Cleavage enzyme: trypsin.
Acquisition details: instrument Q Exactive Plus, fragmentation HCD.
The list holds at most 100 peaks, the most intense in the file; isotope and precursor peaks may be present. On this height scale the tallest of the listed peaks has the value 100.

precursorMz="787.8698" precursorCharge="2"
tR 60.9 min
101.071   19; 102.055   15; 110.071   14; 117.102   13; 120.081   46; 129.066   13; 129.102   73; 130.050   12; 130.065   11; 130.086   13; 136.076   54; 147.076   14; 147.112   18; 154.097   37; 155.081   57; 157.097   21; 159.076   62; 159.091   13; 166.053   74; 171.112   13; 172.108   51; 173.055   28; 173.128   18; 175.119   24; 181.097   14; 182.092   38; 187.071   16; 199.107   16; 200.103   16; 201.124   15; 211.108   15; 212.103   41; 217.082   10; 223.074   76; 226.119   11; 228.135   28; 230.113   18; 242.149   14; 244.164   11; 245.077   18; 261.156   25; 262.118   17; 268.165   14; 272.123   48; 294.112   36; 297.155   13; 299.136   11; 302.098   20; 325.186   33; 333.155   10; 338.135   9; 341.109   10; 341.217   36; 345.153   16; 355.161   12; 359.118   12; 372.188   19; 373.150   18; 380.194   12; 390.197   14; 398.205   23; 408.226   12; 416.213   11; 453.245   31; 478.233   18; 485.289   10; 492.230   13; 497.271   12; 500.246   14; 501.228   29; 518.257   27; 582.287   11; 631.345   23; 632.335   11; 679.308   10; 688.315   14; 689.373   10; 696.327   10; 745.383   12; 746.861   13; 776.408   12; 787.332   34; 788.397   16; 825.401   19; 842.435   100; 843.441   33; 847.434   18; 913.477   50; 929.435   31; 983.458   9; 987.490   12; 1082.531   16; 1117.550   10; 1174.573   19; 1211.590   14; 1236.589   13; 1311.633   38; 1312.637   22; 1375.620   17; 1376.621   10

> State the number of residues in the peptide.
The peptide is 15 residues long.

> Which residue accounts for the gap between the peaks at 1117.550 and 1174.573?
Observed 57.023, residue mass 57.021, matched to glycine (G).

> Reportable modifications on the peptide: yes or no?
No reportable modification.

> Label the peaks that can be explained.
y7 (842.44); a2 (129.10); y8 (913.48); b3 (272.12); immonium F (120.08); internal PNI (325.19); y7 isotope (843.44); internal PNIQ (453.25); y4-NH3 (501.23); y4 (518.26); y2 (261.16); y5 (631.35); b2 (157.10); internal GDE (302.10); immonium Q (101.07); y11 (1174.57); y3-H2O (372.19); y7-NH3 (825.40); y1 (147.11); internal GGF (262.12); immonium E (102.06); y3 (390.20); y4-H2O (500.25); y1-NH3 (130.09); internal GDEG (359.12); y6 (745.38); internal PNIQE (582.29); y10 (1117.55); internal GGFA (333.16); internal PNIQEN (696.33)

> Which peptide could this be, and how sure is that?
VGDEGGFAPNIQENK
Confidence: high, 90%